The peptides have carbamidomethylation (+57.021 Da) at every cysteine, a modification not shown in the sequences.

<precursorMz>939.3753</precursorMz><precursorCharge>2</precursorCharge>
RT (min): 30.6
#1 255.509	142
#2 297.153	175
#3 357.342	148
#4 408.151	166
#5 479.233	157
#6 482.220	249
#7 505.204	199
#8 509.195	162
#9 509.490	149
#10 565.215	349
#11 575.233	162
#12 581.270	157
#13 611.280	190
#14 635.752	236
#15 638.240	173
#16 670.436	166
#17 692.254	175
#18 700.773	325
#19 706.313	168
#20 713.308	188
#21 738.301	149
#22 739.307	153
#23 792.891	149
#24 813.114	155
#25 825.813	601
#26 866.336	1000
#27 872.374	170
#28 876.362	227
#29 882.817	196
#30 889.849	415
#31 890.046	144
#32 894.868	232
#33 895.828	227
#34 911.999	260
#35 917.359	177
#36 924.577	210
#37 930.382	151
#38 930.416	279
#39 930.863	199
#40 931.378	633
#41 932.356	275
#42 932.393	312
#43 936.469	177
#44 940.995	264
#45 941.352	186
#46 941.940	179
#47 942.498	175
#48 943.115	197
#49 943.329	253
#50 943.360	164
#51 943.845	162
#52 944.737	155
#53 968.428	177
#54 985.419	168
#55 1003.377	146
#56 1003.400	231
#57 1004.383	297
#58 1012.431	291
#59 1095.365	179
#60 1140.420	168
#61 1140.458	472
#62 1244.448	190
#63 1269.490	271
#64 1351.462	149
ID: VQSYMEHHCNNSTDR
Match probability: 99%
Modified residues: only the fixed ones | Calculated monoisotopic mass: 1876.7581 Da | Error: -11.7 ppm | Explained intensity: 32% | Cleavages seen: 8 of 14 | Order taken from the database: S3-M5, S12-R15
Fragment assignments: 706.313 [y6], 866.336 [y7], 1003.400 [y8], 1140.458 [y9], 1269.490 [y10], 825.813 [y13^2+], 889.849 [y14^2+], 738.301 [b6], 1012.431 [b8], 700.773 [b11^2+], 575.233 [y5-NH3], 297.153 [b3-H2O], 692.254 [b11-NH3^2+], 930.382 [p-H2O^2+], 930.863 [p-NH3^2+]

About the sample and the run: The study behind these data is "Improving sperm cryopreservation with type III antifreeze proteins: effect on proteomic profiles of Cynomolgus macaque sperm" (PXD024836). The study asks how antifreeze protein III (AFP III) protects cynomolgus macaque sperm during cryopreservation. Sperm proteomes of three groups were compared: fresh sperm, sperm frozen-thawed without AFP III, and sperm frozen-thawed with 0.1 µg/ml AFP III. Recorded for this sample: organism: Macaca fascicularis; material: sperm. Enzyme used for proteolysis: trypsin. The mass spectrometer was timsTOF Pro.